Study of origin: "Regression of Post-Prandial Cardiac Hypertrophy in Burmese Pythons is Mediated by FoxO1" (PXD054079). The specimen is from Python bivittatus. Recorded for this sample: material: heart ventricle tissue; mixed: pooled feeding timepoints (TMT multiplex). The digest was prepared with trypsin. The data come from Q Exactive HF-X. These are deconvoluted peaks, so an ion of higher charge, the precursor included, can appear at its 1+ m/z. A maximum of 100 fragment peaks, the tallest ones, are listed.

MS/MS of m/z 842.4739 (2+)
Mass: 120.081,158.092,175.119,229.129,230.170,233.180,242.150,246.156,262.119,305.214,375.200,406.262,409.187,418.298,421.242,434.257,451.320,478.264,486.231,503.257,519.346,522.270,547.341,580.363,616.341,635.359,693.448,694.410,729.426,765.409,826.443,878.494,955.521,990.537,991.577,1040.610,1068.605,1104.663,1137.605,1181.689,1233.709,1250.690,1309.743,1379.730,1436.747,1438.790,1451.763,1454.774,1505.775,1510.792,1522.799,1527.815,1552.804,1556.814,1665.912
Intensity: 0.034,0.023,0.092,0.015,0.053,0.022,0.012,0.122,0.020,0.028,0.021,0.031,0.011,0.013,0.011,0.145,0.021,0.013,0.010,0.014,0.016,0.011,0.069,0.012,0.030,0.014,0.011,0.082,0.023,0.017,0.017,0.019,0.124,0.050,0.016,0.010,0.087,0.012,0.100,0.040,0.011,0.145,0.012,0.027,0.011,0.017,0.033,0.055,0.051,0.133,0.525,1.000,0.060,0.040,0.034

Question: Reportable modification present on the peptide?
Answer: Yes. Reportable: a TMTpro tag on the N-terminus.

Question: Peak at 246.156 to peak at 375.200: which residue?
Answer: Gap of 129.044 observed, consistent with residue mass 129.043 for glutamate (E).

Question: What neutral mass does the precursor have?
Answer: The value is 1682.933 Da, the product of (m/z − 1.00728) and 2.

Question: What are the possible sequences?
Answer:
- [+304.2071]-EIFFNILQEAR | 99%

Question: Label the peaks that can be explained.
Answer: imm(F) (120.08), y1-NH3 (158.09), y1 (175.12), y2-NH3 (229.13), y2 (246.16), whole tag (305.21), y3 (375.20), a1 (406.26), int(FFN) (409.19), b1 (434.26), y4-NH3 (486.23), y4 (503.26), a2 (519.35), int(IFFN) (522.27), b2 (547.34), y5 (616.34), b3 (694.41), y6 (729.43), y7-NH3 (826.44), b5 (955.52), y8 (990.54), a6 (1040.61), b6 (1068.61), y9 (1137.61), b7 (1181.69), y10 (1250.69), b8 (1309.74), b9 (1438.79)

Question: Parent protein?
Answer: Mitochondrial chaperone BCS1 (LOC103059046, A0A9F5N4Y0), residues 145 to 155.

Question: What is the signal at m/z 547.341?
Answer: The m/z 547.341 peak is b2, meaning the first 2 residues (EI), charge 1+.

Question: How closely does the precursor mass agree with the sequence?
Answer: With a calculated m/z of 842.4731, the error comes to +0.9 ppm.